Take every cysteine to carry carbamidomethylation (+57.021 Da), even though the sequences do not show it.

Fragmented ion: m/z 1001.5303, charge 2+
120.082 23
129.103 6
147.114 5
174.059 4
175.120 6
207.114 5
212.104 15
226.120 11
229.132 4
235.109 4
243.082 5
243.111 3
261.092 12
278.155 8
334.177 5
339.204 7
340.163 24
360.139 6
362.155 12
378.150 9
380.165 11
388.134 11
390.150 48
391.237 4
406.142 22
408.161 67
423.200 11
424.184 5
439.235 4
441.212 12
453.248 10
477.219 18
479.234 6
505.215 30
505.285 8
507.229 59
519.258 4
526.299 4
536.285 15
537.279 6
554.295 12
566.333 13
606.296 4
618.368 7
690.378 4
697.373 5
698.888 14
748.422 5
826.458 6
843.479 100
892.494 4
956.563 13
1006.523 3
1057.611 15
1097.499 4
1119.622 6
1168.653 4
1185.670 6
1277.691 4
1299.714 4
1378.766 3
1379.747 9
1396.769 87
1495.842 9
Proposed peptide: (+42.01)-MSFVVPNQTLPQLNIMK
Estimated confidence: confident
PTMs: acetylation on the N-terminus; Share of listed intensity explained: 79%; Backbone bonds with an ion: 15 of 16; From protein: Inositol polyphosphate 5-phosphatase OCRL (OCRL, Q01968); Precursor neutral mass: 2001.046 Da; Order taken from the database: P11-Q12
Fragment matches: 147.114 y1+ | 278.155 y2+ | 391.237 y3+ | 505.285 y4+ | 618.368 y5+ | 843.479 y7+ | 956.563 y8+ | 1057.611 y9+ | 1185.670 y10+ | 1299.714 y11+ | 1396.769 y12+ | 698.888 y12++ | 1495.842 y13+ | 748.422 y13++ | 174.059 b1+ | 261.092 b2+ | 408.161 b3+ | 507.229 b4+ | 606.296 b5+ | 129.103 y1-H2O+ | 826.458 y7-NH3+ | 1168.653 y10-NH3+ | 1378.766 y12-H2O+ | 1379.747 y12-NH3+ | 690.378 y12-NH3++ | 243.082 b2-H2O+ | 390.150 b3-H2O+ | 380.165 a3+ | 479.234 a4+ | 207.114 int SF-CO | 212.104 int PN | 226.120 int PQ | 235.109 int SF | 243.111 int NQ | 334.177 int SFV | 339.204 int LPQ | 340.163 int PNQ | 439.235 int VPNQ | 441.212 int PNQT | 453.248 int PQLN | 554.295 int PNQTL | 566.333 int PQLNI | 697.373 int PQLNIM | 120.082 imm F

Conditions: This sample is of Homo sapiens origin. The protein sample was treated with trypsin for digestion. Fragmentation was carried out by HCD.